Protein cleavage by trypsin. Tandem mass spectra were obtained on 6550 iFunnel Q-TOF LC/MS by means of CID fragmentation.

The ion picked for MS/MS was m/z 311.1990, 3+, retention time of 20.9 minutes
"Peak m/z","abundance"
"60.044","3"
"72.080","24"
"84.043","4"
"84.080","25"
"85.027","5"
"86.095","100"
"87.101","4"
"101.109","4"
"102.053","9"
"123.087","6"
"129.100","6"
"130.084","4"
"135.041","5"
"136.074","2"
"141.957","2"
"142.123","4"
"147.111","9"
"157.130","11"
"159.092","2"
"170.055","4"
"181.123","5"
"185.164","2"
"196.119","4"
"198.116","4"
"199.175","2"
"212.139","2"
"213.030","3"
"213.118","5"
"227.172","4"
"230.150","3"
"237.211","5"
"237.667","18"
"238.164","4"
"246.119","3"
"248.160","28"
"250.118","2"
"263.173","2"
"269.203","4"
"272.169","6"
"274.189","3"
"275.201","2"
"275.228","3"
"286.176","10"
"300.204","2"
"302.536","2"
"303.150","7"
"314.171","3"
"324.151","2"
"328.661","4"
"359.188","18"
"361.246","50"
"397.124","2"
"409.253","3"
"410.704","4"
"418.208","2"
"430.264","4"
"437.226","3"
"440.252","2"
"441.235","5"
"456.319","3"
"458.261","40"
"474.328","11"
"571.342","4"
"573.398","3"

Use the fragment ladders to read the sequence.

With a charge of 3+, the precursor at m/z 311.1990 amounts to 930.575 Da as a neutral molecule.

y series, reading in from the C-terminus, initial value water plus a proton (19.018):
y1 147.111: +128.093 = K
y2 248.160: +101.049 = T
y3 361.246: +113.086 = L/I
y4 474.328: +113.082 = L/I
y5 573.398: +99.070 = V
How far from the last y ion to MH+? 358.18 = a gap (residues unknown)

Here is the b series, read from the N-terminus and starting from a proton (1.007):
b2 230.150: +229.143 = a mass that would fit K + T
b3 359.188: +129.038 = E
b4 458.261: +99.073 = V
b5 571.342: +113.081 = L/I
Gap from the last b ion to MH+ - H2O: 342.23 = a gap (residues unknown)

These singly charged ions give only part of the sequence: (229.143 Da)EVLLTK. Read L as L or I.

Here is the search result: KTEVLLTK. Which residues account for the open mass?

229.143 Da is KT, whose residues add up to 229.143.
Calculated mass 930.575 Da; observed 930.575 Da.

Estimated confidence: secure
Fragment matches:
72.080	imm. V
84.080	imm. K-NH3
86.095	imm. L/I
101.109	a1
130.084	y1-NH3
147.111	y1
181.123	y3++
212.139	b2-H2O
230.150	b2
237.667	y4++
248.160	y2
286.176	b5++
359.188	b3
361.246	y3
430.264	a4
440.252	b4-H2O
441.235	b4-NH3
456.319	y4-H2O
458.261	b4
474.328	y4
571.342	b5
573.398	y5